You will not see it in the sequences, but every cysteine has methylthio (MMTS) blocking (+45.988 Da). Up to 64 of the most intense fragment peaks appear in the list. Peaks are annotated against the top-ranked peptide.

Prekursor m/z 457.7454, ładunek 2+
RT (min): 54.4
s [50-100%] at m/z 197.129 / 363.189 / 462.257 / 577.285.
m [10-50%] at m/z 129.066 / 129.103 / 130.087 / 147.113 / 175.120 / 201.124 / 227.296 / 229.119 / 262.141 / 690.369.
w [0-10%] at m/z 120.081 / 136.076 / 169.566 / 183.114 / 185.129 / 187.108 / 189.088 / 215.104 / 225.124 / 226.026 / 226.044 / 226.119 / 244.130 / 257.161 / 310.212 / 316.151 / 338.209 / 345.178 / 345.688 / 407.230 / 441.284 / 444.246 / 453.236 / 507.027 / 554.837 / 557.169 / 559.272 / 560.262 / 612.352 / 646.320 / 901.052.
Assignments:
- 129.103: y(1)-H2O
- 130.087: y(1)-NH3
- 147.113: y(1)
- 183.114: int(VT-H2O)
- 187.108: int(DV-CO)
- 197.129: a(2)
- 201.124: int(VT)
- 215.104: int(DV)
- 225.124: b(2)
- 229.119: int(LD)
- 244.130: y(2)-H2O
- 262.141: y(2)
- 310.212: a(3)
- 316.151: int(DVT)
- 338.209: b(3)
- 345.178: y(3)-H2O
- 345.688: y(6)++
- 363.189: y(3)
- 444.246: y(4)-H2O
- 453.236: b(4)
- 462.257: y(4)
- 559.272: y(5)-H2O
- 560.262: y(5)-NH3
- 577.285: y(5)
- 690.369: y(6)
Sequences that fit:
1. [Glu->pyro-Glu]-EILDVTDK	0.75
2. something unlisted	0.25
Neutral mass: 913.476 Da

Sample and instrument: Species of origin: Arabidopsis thaliana. Experimental condition: strain: Col-0; material: seedlings, 7-day-old; extract: streptavidin pull-down of biotinylated proteins, on-bead trypsin digest. The peptides come from proteins digested with trypsin. Mass spectrometer Orbitrap Exploris 480, fragmentation HCD.